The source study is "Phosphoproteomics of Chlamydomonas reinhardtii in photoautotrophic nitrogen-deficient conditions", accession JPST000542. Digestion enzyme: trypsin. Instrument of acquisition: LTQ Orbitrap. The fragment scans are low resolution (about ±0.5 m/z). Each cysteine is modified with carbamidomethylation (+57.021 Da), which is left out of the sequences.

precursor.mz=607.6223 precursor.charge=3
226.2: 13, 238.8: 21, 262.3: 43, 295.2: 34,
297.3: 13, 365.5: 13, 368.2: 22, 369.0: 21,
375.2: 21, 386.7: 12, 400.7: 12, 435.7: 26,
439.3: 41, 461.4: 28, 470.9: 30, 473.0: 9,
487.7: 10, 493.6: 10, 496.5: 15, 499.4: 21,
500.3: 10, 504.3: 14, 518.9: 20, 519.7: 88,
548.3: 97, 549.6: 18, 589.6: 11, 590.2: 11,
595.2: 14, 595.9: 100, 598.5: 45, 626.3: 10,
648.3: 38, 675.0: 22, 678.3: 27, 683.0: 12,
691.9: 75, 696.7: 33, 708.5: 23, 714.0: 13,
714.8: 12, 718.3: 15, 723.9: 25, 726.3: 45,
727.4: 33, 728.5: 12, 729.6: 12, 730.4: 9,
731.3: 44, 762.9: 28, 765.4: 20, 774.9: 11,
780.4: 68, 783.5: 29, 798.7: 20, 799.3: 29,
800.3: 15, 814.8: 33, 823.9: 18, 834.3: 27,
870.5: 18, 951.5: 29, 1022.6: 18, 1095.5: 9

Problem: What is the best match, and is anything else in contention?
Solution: GPAAAASSLGPAAS[Phospho]QELSR 99%

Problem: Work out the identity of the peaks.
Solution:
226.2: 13 b3, 238.8: 21 ?, 262.3: 43 y2, 295.2: 34 ?,
297.3: 13 b4, 365.5: 13 ?, 368.2: 22 b5, 369.0: 21 ?,
375.2: 21 y3, 386.7: 12 y7-H3PO4++, 400.7: 12 ?, 435.7: 26 y7++,
439.3: 41 b6, 461.4: 28 ?, 470.9: 30 y9-H3PO4++, 473.0: 9 ?,
487.7: 10 ?, 493.6: 10 ?, 496.5: 15 ?, 499.4: 21 y10-H3PO4++,
500.3: 10 ?, 504.3: 14 y4, 518.9: 20 ?, 519.7: 88 y9++,
548.3: 97 y10++, 549.6: 18 ?, 589.6: 11 ?, 590.2: 11 ?,
595.2: 14 ?, 595.9: 100 ?, 598.5: 45 ?, 626.3: 10 ?,
648.3: 38 y12++, 675.0: 22 b16-H3PO4++, 678.3: 27 ?, 683.0: 12 ?,
691.9: 75 y13++, 696.7: 33 ?, 708.5: 23 ?, 714.0: 13 y15-H3PO4++,
714.8: 12 ?, 718.3: 15 ?, 723.9: 25 b16++, 726.3: 45 b9,
727.4: 33 ?, 728.5: 12 ?, 729.6: 12 ?, 730.4: 9 ?,
731.3: 44 b17-H3PO4++, 762.9: 28 y15++, 765.4: 20 ?, 774.9: 11 b18-H3PO4++,
780.4: 68 b17++, 783.5: 29 b10, 798.7: 20 y16++, 799.3: 29 y6,
800.3: 15 y6 isotope, 814.8: 33 ?, 823.9: 18 b18++, 834.3: 27 ?,
870.5: 18 y7, 951.5: 29 b12, 1022.6: 18 b13, 1095.5: 9 y10

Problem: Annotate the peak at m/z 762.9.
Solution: The annotation at m/z 762.9 is y15++, which stands for the last 15 residues (AASSLGPAASQELSR), charge 2+.

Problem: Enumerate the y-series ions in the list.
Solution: y2, y3, y4, y6, y7, y9, y10, y12, y13, y15 and y16.

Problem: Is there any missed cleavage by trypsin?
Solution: There are none.